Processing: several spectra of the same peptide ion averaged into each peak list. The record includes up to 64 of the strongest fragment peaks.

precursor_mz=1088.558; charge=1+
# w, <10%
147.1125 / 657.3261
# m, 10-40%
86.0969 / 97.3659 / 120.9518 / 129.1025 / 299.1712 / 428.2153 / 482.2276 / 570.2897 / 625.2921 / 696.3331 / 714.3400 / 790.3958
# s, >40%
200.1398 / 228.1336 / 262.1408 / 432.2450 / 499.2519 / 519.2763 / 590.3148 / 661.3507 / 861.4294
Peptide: NIAEAASGIDK
Assignment confidence: 99%
Competing matches: none found
Theoretical neutral mass: 1087.5510 Da
Share of listed intensity explained: 93%
Fragment assignments: 147.1125 y1, 262.1408 y2, 432.2450 y4, 519.2763 y5, 590.3148 y6, 661.3507 y7, 790.3958 y8, 861.4294 y9, 228.1336 b2, 299.1712 b3, 428.2153 b4, 499.2519 b5, 570.2897 b6, 657.3261 b7, 714.3400 b8, 129.1025 y1-H2O, 482.2276 b5-NH3, 696.3331 b8-H2O, 200.1398 a2, 86.0969 L/I immonium

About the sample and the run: Taxonomy: Escherichia coli. The fragments were produced by HCD.